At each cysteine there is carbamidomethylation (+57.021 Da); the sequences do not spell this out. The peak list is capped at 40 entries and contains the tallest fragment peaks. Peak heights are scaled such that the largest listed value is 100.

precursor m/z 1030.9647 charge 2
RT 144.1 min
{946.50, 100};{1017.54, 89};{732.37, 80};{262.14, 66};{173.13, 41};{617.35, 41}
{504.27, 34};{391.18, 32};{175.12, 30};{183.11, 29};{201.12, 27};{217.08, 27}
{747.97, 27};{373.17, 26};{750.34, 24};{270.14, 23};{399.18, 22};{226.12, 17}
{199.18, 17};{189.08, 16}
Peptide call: VTSESDDM(ox)YATLDLLEDK
Posterior probability: 0.90
Also possible: n/a
Formula: C86H137N19O37S; Theoretical neutral mass: 2059.9143 Da; Share of listed intensity explained: 85%; Precursor neutral mass: 2059.915 Da
Ion assignments:
{946.50, 100} <y8>;{1017.54, 89} <y9>;{732.37, 80} <y6>;{262.14, 66} <y2>;{173.13, 41} <a2>;{617.35, 41} <y5>
{504.27, 34} <y4>;{391.18, 32} <y3>;{175.12, 30} <n/a>;{183.11, 29} <b2-H2O>;{201.12, 27} <b2>;{217.08, 27} <int(SE)>
{747.97, 27} <n/a>;{373.17, 26} <y3-H2O>;{750.34, 24} <n/a>;{270.14, 23} <b3-H2O>;{399.18, 22} <b4-H2O>;{226.12, 17} <n/a>
{199.18, 17} <n/a>;{189.08, 16} <int(TS)>

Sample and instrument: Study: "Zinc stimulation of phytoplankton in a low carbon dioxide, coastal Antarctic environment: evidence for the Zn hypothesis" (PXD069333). Conditions of this sample: organism: marine phytoplankton community (marine metagenome); material: seawater particulate biomass on GFF filter; setting: coastal Antarctic surface ocean, shipboard incubation; treatment: unamended control. The digest was prepared with trypsin. The peptides were measured on Orbitrap Fusion.